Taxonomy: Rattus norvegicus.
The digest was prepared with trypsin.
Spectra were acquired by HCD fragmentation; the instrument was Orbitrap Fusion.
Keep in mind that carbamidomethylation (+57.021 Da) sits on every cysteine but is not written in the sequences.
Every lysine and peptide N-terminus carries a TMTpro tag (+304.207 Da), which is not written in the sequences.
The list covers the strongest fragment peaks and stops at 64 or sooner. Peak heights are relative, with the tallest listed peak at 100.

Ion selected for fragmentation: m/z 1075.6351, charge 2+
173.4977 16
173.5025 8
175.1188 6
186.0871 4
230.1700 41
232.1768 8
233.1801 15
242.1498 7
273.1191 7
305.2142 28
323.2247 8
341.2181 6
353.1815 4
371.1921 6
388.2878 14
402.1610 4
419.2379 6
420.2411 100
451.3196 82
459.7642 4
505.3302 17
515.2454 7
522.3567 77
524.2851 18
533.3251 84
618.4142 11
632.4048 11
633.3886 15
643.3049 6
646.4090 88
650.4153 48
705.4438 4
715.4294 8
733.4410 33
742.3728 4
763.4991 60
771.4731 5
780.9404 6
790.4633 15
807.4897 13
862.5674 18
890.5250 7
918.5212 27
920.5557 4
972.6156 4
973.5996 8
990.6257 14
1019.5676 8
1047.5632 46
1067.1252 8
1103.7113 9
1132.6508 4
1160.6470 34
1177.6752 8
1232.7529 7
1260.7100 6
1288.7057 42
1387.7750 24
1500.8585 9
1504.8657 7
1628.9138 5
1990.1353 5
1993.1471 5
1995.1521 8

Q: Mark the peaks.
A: internal GQ 186.09; internal LQ 242.15; internal SGQ 273.12; cleaved tag 305.21; internal LQV 341.22; internal QEL-H2O 353.18; internal QEL 371.19; internal SGQE 402.16; b1 420.24; y1 451.32; a2 505.33; y2 522.36; b2 533.33; a3 618.41; y3-H2O 632.40; y3-NH3 633.39; b3 646.41; y3 650.42; a4 705.44; b4-H2O 715.43; b4 733.44; y4 763.50; b5 790.46; y5 862.57; a6 890.53; b6 918.52; y6-NH3 973.60; y6 990.63; a7 1019.57; b7 1047.56; prec-NH3 2+ 1067.13; y7 1103.71; a8 1132.65; b8 1160.65; y8 1232.75; a9 1260.71; b9 1288.71; b10 1387.78; b11 1500.86; y11 1504.87; b12 1628.91

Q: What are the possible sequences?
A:
  DIISGQELQVLQAK, 0.99

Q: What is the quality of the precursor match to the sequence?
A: By calculation the m/z is 1075.6375, which means an error of -2.2 ppm.

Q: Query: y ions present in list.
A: y1, y2, y3, y4, y5, y6, y7, y8 and y11.